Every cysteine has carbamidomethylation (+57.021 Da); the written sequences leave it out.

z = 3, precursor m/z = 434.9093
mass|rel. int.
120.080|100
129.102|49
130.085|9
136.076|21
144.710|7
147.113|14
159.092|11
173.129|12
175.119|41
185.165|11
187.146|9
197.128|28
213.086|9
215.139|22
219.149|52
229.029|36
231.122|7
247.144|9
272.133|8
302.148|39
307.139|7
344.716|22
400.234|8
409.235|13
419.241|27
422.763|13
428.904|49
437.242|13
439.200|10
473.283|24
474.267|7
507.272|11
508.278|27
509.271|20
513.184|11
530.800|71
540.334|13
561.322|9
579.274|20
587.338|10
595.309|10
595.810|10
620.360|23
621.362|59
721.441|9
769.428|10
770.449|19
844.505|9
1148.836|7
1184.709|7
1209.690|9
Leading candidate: ELDKEIRPFR
Reliability: 99%
Mods: none
Matched intensity: 37%
Bond coverage: 7 of 9
Protein match: TNF receptor-associated factor 3 (TRAF3, Q13114)
Residues: 332-341
Neutral mass: 1301.706 Da
Order not shown by the fragments: I6-R7, P8-F9
Peak labels:
- 120.08: Imm-F
- 175.12: y1
- 215.14: a2
- 344.72: y5++
- 400.23: y6-H2O++
- 409.24: y6++
- 419.24: y3
- 428.90: prec-H2O+++
- 473.28: y7++
- 530.80: y8++
- 587.34: y9++

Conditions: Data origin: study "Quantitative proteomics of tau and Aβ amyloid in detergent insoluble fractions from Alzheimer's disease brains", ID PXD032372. Taxonomy: Homo sapiens. Experimental condition: material: frontal cortex; clinical group: Alzheimer's disease. Proteins were subjected to digestion with trypsin. Fragmentation was carried out by HCD, with Orbitrap Eclipse as the instrument.